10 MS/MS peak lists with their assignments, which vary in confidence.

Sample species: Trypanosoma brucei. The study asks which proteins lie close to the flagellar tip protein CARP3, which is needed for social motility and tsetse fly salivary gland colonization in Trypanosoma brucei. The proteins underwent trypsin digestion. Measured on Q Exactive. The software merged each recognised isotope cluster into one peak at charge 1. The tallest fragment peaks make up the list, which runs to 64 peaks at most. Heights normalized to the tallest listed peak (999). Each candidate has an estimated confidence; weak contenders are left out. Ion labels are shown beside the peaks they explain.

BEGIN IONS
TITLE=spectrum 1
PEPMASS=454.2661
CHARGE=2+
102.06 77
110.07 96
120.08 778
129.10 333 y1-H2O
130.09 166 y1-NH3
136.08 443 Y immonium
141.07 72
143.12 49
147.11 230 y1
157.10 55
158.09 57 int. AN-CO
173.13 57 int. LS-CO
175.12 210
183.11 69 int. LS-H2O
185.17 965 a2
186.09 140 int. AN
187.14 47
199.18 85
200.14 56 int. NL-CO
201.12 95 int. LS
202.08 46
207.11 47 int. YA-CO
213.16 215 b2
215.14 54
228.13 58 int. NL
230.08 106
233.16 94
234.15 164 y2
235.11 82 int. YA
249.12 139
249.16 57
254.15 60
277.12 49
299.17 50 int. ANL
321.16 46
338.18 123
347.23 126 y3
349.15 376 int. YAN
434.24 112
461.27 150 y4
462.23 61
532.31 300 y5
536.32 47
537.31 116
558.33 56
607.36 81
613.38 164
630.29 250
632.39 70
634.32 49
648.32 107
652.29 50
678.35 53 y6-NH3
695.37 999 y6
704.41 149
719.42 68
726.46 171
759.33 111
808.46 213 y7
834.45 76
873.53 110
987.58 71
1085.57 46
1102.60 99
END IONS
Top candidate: VLYANLSK
Probability correct: 0.99
Close rivals: n/a
Elemental formula: C42H70N10O12
Theoretical neutral mass: 906.5175 Da
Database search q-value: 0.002

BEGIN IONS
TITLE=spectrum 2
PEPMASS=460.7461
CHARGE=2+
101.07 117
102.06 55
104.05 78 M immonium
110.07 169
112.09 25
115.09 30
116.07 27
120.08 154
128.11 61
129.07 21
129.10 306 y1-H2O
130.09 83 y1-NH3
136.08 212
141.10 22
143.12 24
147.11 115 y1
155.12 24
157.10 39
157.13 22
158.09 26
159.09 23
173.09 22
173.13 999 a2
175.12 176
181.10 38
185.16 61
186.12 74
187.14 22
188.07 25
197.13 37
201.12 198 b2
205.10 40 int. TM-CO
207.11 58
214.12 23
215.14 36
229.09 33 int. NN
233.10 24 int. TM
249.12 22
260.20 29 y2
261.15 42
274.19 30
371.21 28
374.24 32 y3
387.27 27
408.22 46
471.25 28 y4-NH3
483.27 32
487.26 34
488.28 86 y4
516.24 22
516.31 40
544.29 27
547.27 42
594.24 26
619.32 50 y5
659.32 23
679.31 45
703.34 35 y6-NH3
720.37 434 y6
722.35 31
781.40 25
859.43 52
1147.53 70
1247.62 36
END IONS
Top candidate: TVTMNNLK
Probability correct: 0.98
Close rivals: n/a
Elemental formula: C38H69N11O13S
Theoretical neutral mass: 919.4797 Da
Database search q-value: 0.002

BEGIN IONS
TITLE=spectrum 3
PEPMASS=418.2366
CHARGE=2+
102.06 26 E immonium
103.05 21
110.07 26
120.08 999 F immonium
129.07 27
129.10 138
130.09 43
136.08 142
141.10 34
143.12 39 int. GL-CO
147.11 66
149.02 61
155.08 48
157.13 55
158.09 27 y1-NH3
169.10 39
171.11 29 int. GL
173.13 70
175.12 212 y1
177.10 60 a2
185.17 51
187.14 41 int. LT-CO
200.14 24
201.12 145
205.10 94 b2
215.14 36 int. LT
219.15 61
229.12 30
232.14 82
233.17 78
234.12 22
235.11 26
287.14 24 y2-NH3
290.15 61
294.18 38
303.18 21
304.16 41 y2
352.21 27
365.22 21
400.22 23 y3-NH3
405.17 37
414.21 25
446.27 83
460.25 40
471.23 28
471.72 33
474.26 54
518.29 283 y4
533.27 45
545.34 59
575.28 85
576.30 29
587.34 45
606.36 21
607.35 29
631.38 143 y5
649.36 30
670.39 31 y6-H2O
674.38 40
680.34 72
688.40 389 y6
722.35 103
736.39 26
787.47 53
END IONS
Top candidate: FGLTIER
Probability correct: 0.90
Close rivals: n/a
Elemental formula: C38H62N10O11
Theoretical neutral mass: 834.4600 Da
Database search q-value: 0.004

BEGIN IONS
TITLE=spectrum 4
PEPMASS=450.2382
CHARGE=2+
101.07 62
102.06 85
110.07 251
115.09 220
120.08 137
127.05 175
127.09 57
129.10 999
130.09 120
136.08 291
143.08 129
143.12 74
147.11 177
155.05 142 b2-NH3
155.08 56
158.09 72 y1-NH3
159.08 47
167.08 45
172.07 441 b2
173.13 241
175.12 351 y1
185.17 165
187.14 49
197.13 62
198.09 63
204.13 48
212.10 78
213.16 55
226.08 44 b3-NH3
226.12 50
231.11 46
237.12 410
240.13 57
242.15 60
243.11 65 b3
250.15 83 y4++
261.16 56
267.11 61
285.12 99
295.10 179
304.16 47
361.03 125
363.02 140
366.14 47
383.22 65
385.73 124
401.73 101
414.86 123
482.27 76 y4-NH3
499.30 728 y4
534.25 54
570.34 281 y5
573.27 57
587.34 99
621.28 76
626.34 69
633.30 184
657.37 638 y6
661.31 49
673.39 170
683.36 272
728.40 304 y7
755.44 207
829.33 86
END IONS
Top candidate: GNASAPNLR
Probability correct: 0.90
Close rivals: n/a
Elemental formula: C36H62N14O13
Theoretical neutral mass: 898.4621 Da
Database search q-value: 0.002

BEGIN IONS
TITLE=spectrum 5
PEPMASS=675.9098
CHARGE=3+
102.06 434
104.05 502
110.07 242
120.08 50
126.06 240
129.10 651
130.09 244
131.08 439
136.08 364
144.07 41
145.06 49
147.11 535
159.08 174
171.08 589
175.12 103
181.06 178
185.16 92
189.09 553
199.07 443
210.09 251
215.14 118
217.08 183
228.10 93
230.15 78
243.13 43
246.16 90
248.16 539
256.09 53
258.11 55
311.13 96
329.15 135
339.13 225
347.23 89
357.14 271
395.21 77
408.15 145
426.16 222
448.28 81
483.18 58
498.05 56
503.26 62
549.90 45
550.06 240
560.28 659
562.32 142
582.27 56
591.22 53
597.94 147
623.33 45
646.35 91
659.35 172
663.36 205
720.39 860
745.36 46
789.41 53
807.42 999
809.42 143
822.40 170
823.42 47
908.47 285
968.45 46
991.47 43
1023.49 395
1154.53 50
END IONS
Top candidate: no peptide assigned

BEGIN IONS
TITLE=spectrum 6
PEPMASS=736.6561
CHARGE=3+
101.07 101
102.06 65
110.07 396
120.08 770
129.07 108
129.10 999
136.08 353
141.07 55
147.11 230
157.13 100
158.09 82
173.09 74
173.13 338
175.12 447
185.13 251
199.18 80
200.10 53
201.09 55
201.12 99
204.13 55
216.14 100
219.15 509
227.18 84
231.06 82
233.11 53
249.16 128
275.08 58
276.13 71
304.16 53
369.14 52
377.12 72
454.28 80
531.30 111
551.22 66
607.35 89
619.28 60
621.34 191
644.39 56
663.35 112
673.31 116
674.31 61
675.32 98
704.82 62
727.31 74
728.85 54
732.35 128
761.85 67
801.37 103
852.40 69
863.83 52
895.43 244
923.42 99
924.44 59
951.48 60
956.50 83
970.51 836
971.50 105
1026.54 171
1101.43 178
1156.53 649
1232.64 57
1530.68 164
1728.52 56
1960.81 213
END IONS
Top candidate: no confident match

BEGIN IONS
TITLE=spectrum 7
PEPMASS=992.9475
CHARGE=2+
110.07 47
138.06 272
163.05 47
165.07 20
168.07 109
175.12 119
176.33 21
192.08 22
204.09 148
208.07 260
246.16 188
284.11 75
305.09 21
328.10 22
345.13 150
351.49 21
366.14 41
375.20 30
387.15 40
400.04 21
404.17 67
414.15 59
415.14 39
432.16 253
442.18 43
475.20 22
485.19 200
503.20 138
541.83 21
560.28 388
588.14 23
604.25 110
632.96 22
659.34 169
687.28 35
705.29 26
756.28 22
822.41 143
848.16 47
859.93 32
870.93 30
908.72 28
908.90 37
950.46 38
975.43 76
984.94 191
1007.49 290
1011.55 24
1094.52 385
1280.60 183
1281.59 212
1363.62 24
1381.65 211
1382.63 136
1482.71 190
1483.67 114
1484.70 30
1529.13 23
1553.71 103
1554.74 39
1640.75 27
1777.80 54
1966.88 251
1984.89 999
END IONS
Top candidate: unassigned

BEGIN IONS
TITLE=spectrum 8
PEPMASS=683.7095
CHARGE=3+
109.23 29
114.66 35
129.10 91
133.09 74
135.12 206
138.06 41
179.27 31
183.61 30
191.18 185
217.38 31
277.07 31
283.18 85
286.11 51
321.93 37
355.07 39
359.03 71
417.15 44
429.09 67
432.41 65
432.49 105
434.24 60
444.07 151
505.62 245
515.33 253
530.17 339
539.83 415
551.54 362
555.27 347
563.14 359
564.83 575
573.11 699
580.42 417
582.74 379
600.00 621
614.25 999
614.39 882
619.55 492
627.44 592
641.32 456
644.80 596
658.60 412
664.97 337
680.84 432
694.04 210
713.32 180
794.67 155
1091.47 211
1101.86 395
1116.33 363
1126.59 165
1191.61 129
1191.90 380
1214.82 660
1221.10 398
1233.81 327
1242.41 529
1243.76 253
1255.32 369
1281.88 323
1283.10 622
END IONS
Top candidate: no reliable match

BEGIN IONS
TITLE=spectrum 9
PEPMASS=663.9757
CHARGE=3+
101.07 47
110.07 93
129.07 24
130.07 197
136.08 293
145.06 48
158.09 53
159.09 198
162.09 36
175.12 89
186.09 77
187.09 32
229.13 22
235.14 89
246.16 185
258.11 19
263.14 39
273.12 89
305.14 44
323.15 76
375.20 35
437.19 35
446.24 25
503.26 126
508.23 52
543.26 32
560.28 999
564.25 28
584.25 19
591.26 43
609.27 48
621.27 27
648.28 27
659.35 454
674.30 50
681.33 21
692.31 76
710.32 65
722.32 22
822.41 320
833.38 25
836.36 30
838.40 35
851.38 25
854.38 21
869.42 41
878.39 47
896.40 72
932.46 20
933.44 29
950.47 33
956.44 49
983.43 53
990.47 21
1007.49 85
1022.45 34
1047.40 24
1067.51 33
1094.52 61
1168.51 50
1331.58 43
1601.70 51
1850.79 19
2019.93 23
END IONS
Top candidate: not identified

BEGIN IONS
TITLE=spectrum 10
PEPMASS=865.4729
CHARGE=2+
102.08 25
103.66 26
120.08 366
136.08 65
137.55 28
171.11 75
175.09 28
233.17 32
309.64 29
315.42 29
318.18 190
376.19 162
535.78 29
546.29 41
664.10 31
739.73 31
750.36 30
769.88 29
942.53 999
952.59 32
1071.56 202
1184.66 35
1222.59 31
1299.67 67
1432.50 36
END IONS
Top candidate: no reliable match